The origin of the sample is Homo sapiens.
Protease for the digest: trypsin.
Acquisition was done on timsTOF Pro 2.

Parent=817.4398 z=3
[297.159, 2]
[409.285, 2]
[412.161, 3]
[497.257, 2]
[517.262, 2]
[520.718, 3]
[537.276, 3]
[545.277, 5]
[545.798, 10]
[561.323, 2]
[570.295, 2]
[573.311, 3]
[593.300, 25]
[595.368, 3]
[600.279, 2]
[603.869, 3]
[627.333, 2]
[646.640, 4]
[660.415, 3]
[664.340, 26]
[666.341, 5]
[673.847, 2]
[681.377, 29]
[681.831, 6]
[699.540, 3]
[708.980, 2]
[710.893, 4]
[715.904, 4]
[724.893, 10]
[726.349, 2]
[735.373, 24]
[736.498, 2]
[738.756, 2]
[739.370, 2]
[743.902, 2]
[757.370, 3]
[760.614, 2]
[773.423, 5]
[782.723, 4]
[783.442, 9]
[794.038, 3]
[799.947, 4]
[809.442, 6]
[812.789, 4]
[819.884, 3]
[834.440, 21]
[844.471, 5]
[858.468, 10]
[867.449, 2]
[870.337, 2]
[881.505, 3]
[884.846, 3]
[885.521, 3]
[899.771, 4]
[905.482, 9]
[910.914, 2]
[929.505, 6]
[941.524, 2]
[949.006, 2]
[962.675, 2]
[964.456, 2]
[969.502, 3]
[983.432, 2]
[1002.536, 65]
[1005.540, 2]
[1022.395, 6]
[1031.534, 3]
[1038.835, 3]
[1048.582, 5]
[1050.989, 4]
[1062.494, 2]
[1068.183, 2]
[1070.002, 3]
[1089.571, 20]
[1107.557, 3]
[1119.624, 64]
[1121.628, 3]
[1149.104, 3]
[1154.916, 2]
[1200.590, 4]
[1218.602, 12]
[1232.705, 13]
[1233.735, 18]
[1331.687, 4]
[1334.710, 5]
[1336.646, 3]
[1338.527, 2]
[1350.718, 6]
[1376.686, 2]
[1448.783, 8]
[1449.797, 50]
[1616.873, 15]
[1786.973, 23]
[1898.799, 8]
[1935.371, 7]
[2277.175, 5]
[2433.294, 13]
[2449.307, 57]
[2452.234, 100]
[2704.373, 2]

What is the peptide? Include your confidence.
PGYVRPLPPAAIESPAVAAPAYSR, probability 0.99

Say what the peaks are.
297.159 is y5^2+, 545.277 is y11^2+, 573.311 is b5, 593.300 is y5, 664.340 is y6, 666.341 is y13^2+, 681.377 is b13^2+, 724.893 is b14^2+, 735.373 is y7, 773.423 is b15^2+, 783.442 is b7, 834.440 is y8, 858.468 is b17^2+, 905.482 is y9, 929.505 is b19^2+, 1002.536 is y10, 1048.582 is b10, 1089.571 is y11, 1119.624 is b11, 1200.590 is y12-H2O, 1218.602 is y12, 1232.705 is b12, 1331.687 is y13, 1448.783 is b14, 1616.873 is b16, 1786.973 is b18

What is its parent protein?
Heat shock protein beta-1 (HSPB1, P04792), residues 52 to 75.

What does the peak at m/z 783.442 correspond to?
m/z 783.442 is b7: the first 7 residues (PGYVRPL), charge 1+.